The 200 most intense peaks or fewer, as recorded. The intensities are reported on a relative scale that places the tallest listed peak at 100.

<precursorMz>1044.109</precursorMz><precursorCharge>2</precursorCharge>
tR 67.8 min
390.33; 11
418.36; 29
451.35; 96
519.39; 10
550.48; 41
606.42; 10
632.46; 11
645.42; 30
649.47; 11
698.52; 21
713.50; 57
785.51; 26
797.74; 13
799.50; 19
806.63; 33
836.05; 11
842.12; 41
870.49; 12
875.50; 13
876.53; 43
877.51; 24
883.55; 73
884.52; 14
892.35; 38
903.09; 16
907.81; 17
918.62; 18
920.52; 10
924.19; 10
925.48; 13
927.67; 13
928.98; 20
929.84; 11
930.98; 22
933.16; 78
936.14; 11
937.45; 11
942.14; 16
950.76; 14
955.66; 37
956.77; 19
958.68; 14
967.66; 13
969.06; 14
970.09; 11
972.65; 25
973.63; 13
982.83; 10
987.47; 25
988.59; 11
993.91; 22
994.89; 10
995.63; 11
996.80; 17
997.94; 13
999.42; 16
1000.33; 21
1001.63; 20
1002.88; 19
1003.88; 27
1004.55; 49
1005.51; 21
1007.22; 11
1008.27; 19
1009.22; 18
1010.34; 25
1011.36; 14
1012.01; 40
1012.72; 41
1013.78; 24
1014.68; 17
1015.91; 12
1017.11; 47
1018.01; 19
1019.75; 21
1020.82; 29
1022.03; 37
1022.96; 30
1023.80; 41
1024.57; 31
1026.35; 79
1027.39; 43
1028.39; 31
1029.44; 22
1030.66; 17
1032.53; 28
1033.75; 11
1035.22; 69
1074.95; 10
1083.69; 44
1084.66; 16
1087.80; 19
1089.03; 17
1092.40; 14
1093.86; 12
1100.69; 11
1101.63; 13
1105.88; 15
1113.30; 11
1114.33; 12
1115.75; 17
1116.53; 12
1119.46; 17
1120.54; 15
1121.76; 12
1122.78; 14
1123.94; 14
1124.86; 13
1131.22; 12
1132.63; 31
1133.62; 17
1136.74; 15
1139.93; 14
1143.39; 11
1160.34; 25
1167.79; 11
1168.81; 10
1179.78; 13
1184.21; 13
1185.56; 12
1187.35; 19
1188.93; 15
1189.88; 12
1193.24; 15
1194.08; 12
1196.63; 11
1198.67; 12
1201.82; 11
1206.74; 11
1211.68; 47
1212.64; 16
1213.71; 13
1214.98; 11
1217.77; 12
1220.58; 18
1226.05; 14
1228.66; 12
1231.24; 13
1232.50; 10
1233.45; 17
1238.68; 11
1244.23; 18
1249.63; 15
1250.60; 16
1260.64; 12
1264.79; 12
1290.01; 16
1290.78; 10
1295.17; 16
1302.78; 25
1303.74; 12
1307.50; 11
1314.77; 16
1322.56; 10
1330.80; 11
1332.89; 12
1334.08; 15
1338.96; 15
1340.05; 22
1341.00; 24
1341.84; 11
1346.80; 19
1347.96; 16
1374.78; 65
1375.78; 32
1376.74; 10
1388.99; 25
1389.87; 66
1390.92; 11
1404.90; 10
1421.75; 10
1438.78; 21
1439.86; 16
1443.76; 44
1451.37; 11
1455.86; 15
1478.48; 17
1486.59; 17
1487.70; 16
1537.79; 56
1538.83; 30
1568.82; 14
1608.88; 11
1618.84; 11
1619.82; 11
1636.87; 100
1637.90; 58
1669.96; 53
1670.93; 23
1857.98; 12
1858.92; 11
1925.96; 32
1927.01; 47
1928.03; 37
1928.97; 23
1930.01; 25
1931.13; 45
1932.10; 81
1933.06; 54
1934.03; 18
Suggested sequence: (tmtpro)-LTLH(ox)GLQQYYVK(tmtpro)
Estimated probability: 70%
Peak annotations:
y1	451.35
y2	550.48
y3	713.50
y4	876.53
y5	1004.55
y6	1132.63
y8	1302.78
y9	1455.86
y10	1568.82
y11	1669.96
b1	418.36
b2	519.39
b3	632.46
b4	785.51
b6	955.66
b7	1083.69
b8	1211.68
b9	1374.78
b10	1537.79
b11	1636.87
y7-NH3	1228.66
y9-NH3	1438.78
a1	390.33
p-H2O++	1035.22
y4 13C	877.51
b6 13C	956.77
y5 13C	1005.51
b7 13C	1084.66
y6 13C	1133.62
b8 13C	1212.64
y8 13C	1303.74
b9 13C	1375.78
y9-NH3 13C	1439.86
b10 13C	1538.83
b11 13C	1637.90
y11 13C	1670.93

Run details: The sample material stems from Homo sapiens. Sample conditions: strain: HEK293T; material: cultured cells; extract: AHA-labelled newly synthesized proteins, streptavidin enrichment. For digestion, trypsin was used. Note that the data were acquired on Orbitrap Fusion Lumos with CID fragmentation. Low-resolution MS/MS; allow 0.5 m/z on fragment masses.